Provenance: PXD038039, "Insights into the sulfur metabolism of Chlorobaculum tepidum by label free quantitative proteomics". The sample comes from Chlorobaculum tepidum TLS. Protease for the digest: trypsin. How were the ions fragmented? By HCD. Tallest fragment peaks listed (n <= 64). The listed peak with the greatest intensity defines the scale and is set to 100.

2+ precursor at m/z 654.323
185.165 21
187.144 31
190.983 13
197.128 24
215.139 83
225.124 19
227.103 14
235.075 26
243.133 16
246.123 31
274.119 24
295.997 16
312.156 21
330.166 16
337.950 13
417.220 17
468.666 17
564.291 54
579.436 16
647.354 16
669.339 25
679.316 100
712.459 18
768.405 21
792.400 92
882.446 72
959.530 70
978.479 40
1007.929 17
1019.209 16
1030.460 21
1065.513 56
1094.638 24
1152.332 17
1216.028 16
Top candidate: ELSWIDFNQR (confidence 0.99)
Calculated monoisotopic mass: 1306.6306 Da
Share of listed intensity explained: 52%
Bond coverage: 6 of 9
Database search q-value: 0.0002
Protein's organism: Chlorobaculum tepidum
Peak labels:
185.165 21 unknown
187.144 31 unknown
190.983 13 unknown
197.128 24 unknown
215.139 83 a2
225.124 19 b2-H2O
227.103 14 unknown
235.075 26 unknown
243.133 16 b2
246.123 31 internal SW-CO
274.119 24 internal SW
295.997 16 unknown
312.156 21 b3-H2O
330.166 16 b3
337.950 13 unknown
417.220 17 y3
468.666 17 unknown
564.291 54 y4
579.436 16 unknown
647.354 16 unknown
669.339 25 unknown
679.316 100 y5
712.459 18 unknown
768.405 21 unknown
792.400 92 y6
882.446 72 unknown
959.530 70 unknown
978.479 40 y7
1007.929 17 unknown
1019.209 16 unknown
1030.460 21 unknown
1065.513 56 y8
1094.638 24 unknown
1152.332 17 unknown
1216.028 16 unknown